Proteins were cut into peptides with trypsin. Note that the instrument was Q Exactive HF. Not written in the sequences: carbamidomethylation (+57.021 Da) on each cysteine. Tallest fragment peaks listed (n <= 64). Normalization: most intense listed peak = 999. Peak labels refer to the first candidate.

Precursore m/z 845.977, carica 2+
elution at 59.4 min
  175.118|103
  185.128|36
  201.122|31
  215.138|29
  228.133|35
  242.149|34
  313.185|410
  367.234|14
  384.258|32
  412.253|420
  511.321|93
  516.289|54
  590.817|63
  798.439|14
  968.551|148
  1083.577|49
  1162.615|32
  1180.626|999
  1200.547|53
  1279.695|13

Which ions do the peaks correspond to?
1180.63: y11, 412.25: b4, 313.19: b3, 968.55: y9, 175.12: y1, 511.32: b5, 590.82: y11++, 1083.58: y10, 185.13: b2, 228.13: internal QV, 242.15: internal LQ, 384.26: a4, 1162.62: y11-H2O, 798.44: y7, 1279.70: y12

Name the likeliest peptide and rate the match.
ALQVVPN[Deamidated]GLPEVVAQR, probability 99%

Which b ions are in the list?
b2, b3, b4 and b5.